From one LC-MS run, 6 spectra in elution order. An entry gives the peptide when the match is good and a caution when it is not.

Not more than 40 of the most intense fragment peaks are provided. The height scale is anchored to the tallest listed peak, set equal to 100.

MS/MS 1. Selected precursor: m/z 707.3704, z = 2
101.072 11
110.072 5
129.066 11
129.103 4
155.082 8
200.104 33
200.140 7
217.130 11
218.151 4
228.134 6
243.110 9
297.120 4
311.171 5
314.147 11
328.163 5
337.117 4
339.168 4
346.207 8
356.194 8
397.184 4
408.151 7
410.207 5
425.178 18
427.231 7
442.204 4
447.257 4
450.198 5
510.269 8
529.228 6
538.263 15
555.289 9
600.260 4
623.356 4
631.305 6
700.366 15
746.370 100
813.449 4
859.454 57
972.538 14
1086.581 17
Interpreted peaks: [(218.151, "y2"), (346.207, "y4"), (447.257, "y5"), (746.370, "y8"), (859.454, "y9"), (972.538, "y10"), (1086.581, "y11"), (129.066, "b2"), (200.104, "b3"), (328.163, "b4"), (442.204, "b5"), (555.289, "b6"), (129.103, "y1-H2O"), (200.140, "y2-H2O"), (631.305, "y7-H2O"), (425.178, "b5-NH3"), (538.263, "b6-NH3"), (101.072, "a2"), (228.134, "int. NI"), (243.110, "int. QN"), (314.147, "int. AQN"), (356.194, "int. QNI"), (427.231, "int. AQNI"), (529.228, "int. PS[+27.9949]STGA")]
Proposed peptides: {"GAAQNIIPS[+27.9949]STGAAK": 0.45, "GAAQNIIPSS[+27.9949]TGAAK": 0.45}
The doubt is over which residue is modified.

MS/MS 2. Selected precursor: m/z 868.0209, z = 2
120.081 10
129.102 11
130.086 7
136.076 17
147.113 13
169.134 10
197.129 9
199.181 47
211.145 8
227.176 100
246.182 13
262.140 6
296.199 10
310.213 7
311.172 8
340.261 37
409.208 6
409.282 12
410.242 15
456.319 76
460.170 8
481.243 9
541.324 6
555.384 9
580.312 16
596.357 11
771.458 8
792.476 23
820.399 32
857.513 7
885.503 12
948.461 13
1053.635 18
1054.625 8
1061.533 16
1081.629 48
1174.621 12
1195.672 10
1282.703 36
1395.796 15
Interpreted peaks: [(147.113, "y1"), (246.182, "y2"), (456.319, "y4"), (555.384, "y5"), (771.458, "y7"), (885.503, "y8"), (1081.629, "y10"), (1195.672, "y11"), (1282.703, "y12"), (1395.796, "y13"), (227.176, "b2"), (340.261, "b3"), (129.102, "y1-H2O"), (130.086, "y1-NH3"), (199.181, "a2"), (169.134, "int. PV-CO"), (197.129, "int. PV"), (211.145, "int. PI"), (310.213, "int. VPI"), (311.172, "int. NPV"), (409.282, "int. VPIV")]
Proposed peptides: {"LLIISNPVNS[+27.9949]TVPIVK": 0.65, "LLIISNPVNST[+27.9949]VPIVK": 0.20}
The doubt is over which residue is modified.

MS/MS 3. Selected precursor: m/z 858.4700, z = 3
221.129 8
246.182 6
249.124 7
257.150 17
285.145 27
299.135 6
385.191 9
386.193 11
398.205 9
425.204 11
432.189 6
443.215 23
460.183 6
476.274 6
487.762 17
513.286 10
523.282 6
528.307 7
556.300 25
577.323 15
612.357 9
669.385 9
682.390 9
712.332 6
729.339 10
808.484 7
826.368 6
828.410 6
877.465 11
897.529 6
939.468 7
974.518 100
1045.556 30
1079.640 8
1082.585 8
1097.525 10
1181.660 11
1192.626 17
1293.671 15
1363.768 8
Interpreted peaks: [(246.182, "y2"), (476.274, "y4"), (577.323, "y5"), (877.465, "y8"), (974.518, "y9"), (487.762, "y9^2"), (1045.556, "y10"), (523.282, "y10^2"), (1192.626, "y11"), (1293.671, "y12"), (285.145, "b2"), (386.193, "b3"), (443.215, "b4"), (556.300, "b5"), (669.385, "b6"), (1082.585, "b10"), (1181.660, "b11"), (425.204, "b4-H2O"), (1363.768, "b13-H2O"), (682.390, "b13-H2O^2"), (257.150, "a2"), (528.307, "a5"), (221.129, "int. TF-CO"), (249.124, "int. TF"), (299.135, "int. PSN"), (385.191, "int. PGMV"), (398.205, "int. PSNV")]
Proposed peptides: {"[+42.0106]-IETGIIKPGMVVTFAPSNVTTEVK": 0.85}
Mods: acetylation on the N-terminus | Explained intensity: 82% | Order not fixed by the main ion series: I1-E2, K7-M10, S17-V19, T21-E22, V23-K24

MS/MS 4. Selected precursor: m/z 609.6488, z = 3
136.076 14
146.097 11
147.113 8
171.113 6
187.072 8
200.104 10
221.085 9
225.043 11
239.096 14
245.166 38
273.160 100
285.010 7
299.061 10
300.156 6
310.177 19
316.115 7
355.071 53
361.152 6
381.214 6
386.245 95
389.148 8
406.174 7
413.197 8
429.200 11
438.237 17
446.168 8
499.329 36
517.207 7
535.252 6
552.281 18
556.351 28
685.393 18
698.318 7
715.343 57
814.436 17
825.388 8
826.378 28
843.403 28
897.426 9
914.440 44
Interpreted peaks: [(147.113, "y1"), (310.177, "y2"), (381.214, "y3"), (438.237, "y4"), (552.281, "y5"), (715.343, "y6"), (843.403, "y7"), (914.440, "y8"), (273.160, "b2"), (386.245, "b3"), (499.329, "b4"), (556.351, "b5"), (685.393, "b6"), (814.436, "b7"), (535.252, "y5-NH3"), (698.318, "y6-NH3"), (826.378, "y7-NH3"), (245.166, "a2"), (171.113, "int. LG"), (187.072, "int. GE"), (200.104, "int. AQ"), (300.156, "int. LGE"), (316.115, "int. GEE"), (406.174, "int. QYN"), (429.200, "int. LGEE"), (136.076, "immonium Y")]
Proposed peptides: {"[+26.0157]-VFILGEEVAQYNGAYK": 0.90}
Mods: an acetaldehyde adduct on the N-terminus | Explained intensity: 79% | Order not fixed by the main ion series: V1-F2

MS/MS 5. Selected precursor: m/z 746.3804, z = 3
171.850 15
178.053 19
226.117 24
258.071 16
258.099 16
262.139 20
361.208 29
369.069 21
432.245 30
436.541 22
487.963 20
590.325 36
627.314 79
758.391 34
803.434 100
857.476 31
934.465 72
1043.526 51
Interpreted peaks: [(262.139, "y2"), (361.208, "y3"), (432.245, "y4"), (590.325, "y6"), (803.434, "y9"), (934.465, "y10"), (758.391, "b7"), (1043.526, "b10"), (627.314, "int. PPFVAD")]
Proposed peptides: {"VLGM[+15.9949]PPFVADFLMGGVSAAVS[+27.9949]K": 0.35}

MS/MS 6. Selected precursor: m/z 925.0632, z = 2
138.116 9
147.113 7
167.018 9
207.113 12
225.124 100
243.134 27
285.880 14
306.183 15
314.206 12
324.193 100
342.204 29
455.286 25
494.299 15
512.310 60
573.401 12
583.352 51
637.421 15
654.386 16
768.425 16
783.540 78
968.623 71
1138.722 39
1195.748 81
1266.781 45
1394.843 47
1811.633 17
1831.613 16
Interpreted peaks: [(147.113, "y1"), (573.401, "y5"), (783.540, "y7"), (968.623, "y9"), (1138.722, "y11"), (1195.748, "y12"), (1266.781, "y13"), (1394.843, "y15"), (243.134, "b2"), (342.204, "b3"), (455.286, "b4"), (512.310, "b5"), (583.352, "b6"), (654.386, "b7"), (768.425, "b9"), (225.124, "b2-H2O"), (324.193, "b3-H2O"), (494.299, "b5-H2O"), (314.206, "a3")]
Proposed peptides: {"[+42.0106]-VTVLGAAGGIGQPLSLLLK": 0.90}
Mods: acetylation on the N-terminus | Explained intensity: 89% | Order not fixed by the main ion series: V1-T2, G11-Q12, P13-L14, S15-L18

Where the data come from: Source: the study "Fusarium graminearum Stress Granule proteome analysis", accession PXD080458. Sample organism: Fusarium graminearum. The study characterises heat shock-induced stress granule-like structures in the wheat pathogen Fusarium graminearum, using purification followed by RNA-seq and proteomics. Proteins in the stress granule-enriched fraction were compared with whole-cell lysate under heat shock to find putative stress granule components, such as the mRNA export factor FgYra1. Recorded for this sample: extract: stress granule-enriched fraction. The peptides come from proteins digested with trypsin. Mass spectrometer: Q Exactive.